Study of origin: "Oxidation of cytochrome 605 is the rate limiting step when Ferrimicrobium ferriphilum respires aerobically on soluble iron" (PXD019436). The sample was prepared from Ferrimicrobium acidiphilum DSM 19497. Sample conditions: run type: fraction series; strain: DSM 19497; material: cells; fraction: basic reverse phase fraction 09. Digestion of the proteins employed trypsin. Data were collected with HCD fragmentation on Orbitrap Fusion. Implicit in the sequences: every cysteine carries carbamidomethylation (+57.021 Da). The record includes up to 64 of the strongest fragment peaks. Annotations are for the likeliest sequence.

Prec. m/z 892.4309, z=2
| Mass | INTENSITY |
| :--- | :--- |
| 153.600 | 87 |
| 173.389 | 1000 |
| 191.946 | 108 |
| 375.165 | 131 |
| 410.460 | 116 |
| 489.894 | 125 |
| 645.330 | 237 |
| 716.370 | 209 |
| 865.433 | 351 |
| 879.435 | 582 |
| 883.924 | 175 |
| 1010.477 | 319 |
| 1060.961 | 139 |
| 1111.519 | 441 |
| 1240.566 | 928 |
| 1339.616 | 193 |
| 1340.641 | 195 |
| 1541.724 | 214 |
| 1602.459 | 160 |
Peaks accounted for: 645.330 (y6), 716.370 (y7), 879.435 (y8), 1010.477 (y9), 1111.519 (y10), 1240.566 (y11), 1339.616 (y12), 1541.724 (y14), 883.924 (p-NH3++)
Assignment: IETTVETMYAAVDANR
ID confidence: confident
Not ruled out: n/a
Modifications: none
Molecular formula: C75H122N20O28S
Monoisotopic mass: 1782.8458 Da
Matched intensity: 58%
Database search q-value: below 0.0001
Taxon: Ferrimicrobium acidiphilum
Neutral mass: 1782.847 Da
Peptide ends: one end was not made by the enzyme
Order not fixed by the main ion series: I1-E2, A11-R16